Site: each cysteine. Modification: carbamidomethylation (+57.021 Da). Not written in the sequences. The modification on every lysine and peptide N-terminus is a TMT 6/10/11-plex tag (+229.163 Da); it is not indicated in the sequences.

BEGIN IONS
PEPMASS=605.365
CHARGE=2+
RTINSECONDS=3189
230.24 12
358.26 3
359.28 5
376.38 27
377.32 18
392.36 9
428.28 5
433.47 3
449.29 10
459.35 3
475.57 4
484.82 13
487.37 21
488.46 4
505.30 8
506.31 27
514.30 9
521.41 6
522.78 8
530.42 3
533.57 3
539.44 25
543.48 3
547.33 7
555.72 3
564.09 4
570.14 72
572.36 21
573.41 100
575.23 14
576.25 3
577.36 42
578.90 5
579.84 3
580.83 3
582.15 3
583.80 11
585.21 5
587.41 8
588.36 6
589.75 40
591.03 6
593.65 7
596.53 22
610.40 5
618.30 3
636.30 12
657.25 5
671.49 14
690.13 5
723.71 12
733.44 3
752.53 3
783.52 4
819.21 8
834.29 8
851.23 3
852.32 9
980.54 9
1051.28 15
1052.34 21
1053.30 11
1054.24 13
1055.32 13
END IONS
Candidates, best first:
1) GAELAYK - 95%
Modified residues: only the fixed ones
Molecular formula: C50[13C]8H94N10[15N]2O15
Calculated mass: 1208.7171 Da
Backbone bonds with an ion: 4 of 6
Source protein: Anoctamin-8 (ANO8, Q9HCE9)
Location: 306-312
Taxon: Homo sapiens
Ion assignments: y1 +K (376.38) | y2 +Y (539.44) | y3 +A (610.40) | b3 +GAE (487.37) | b5 +LA (671.49) | y1-NH3 (359.28) | y2-H2O (521.41) | a3 (459.35) | p-H2O^2 (596.53) | b3 M+1 (488.46)

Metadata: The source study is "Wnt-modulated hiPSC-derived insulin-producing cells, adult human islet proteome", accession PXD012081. The sample was prepared from Homo sapiens. The sample: run type: fraction series; material: hiPSC-derived pancreatic endocrine cells and adult pancreatic islets (mixed in TMT pool); extract: basic pH reversed-phase peptide fraction. Enzyme used for proteolysis: trypsin. Which instrument and fragmentation? Orbitrap Fusion and CID. Low-resolution MS/MS; allow 0.5 m/z on fragment masses.